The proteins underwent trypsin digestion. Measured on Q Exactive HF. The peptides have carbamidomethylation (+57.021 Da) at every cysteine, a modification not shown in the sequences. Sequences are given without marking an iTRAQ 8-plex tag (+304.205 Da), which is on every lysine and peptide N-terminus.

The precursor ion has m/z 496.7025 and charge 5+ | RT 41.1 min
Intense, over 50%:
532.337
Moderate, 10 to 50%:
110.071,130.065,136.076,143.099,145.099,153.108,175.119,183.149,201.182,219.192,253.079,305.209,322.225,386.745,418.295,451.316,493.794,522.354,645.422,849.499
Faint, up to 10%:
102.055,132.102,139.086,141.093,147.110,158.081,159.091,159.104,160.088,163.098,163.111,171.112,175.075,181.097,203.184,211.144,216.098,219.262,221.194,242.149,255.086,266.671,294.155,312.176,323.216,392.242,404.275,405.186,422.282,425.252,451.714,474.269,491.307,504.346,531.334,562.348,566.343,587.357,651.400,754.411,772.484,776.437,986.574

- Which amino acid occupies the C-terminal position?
  Lysine, written K.

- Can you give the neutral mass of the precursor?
  2478.476 Da, from (m/z − 1.00728) × 5.

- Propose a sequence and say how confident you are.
  LNIPIKEVDPTEAK
Confidence in the match: almost certain
Other candidates: none

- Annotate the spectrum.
  E immonium (102.055); cleaved tag (305.209); b1 (418.295); y5²⁺ (425.252); y1 (451.316); a2 (504.346); y2 (522.354); b2 (532.337); b3 (645.422); y3 (651.400); internal PIKE (772.484); y5 (849.499); internal PIKEVD (986.574)

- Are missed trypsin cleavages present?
  Total missed: 1 (after K6).